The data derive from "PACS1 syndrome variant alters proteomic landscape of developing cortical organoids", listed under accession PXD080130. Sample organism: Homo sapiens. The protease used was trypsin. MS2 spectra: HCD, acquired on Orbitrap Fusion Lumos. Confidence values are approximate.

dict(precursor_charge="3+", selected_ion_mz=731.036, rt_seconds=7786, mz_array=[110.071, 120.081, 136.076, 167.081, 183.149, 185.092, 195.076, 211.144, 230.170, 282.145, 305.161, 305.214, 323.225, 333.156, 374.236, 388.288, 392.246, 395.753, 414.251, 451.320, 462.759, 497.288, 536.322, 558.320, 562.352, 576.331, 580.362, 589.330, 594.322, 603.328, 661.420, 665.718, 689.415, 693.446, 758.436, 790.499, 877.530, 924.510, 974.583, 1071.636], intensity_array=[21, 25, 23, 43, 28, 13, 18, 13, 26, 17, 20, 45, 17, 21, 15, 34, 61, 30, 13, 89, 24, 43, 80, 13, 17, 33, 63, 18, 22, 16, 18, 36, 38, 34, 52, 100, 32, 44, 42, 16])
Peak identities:
ion	m/z
y1+	451.320
y2+	580.362
y3+	693.446
y4+	790.499
y4++	395.753
y5+	877.530
y6+	974.583
y7+	1071.636
y7++	536.322
b1+	392.246
b3+	576.331
b4+	689.415
y2-H2O+	562.352
b3-H2O+	558.320
b5-H3PO4+	758.436
a4+	661.420
int. PS-H2O	167.081
int. PL-CO	183.149
int. PS	185.092
int. PL	211.144
int. PPS	282.145
tag ion	305.214
Shortlist:
  (tmtpro)-SPSLS(ph)PS(ph)PPSPLEK(tmtpro) | 99%
Calculated mass: 2190.0872 Da | Backbone bonds with an ion: 10 of 13 | Protein match: Microtubule-associated protein 1B (MAP1B, P46821) | Residues: 1256-1269 | Taxon: Homo sapiens | Observed mass: 2190.086 Da